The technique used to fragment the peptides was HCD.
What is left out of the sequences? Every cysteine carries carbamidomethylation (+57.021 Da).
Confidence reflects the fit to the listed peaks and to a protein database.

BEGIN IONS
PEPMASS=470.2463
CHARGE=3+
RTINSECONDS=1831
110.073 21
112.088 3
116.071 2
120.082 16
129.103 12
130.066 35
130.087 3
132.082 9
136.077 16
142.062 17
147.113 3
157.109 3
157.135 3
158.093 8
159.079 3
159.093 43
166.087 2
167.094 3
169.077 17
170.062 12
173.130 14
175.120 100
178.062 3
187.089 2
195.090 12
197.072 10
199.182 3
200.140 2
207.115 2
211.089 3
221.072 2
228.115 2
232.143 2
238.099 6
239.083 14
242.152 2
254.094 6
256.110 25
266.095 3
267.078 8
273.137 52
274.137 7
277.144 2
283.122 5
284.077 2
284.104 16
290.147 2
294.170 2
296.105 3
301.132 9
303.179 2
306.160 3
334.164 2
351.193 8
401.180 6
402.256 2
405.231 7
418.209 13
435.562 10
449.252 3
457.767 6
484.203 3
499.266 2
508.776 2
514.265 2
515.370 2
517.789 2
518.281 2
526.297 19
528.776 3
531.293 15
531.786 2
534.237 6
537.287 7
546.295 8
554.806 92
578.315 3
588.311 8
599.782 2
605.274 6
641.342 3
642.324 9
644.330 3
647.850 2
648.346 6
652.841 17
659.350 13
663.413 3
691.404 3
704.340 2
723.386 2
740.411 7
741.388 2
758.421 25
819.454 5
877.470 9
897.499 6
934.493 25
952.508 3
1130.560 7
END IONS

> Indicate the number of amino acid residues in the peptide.
Peptide length = 11 residues.

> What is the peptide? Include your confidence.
{"NWGHRVQLQDR": "firm, 99%"}

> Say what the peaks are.
175.120: y1
290.147: y2
418.209: y3
531.293: y4
659.350: y5
758.421: y6
457.767: y7++
526.297: y8++
554.806: y9++
647.850: y10++
301.132: b2
157.109: y1-H2O
158.093: y1-NH3
401.180: y3-NH3
514.265: y4-NH3
641.342: y5-H2O
642.324: y5-NH3
740.411: y6-H2O
741.388: y6-NH3
897.499: y7-NH3
449.252: y7-NH3++
546.295: y9-NH3++
283.122: b2-H2O
284.104: b2-NH3
273.137: a2
167.094: internal GH-CO
195.090: internal GH
242.152: internal QL
294.170: internal HR
351.193: internal GHR
110.073: imm H
112.088: imm R-NH3
159.093: imm W

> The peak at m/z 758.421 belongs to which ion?
It is y6 at m/z 758.421: the last 6 residues (VQLQDR), charge 1+.

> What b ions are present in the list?
b2.

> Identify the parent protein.
Thioredoxin reductase 2, mitochondrial (TXNRD2, Q9NNW7), residues 140 to 150.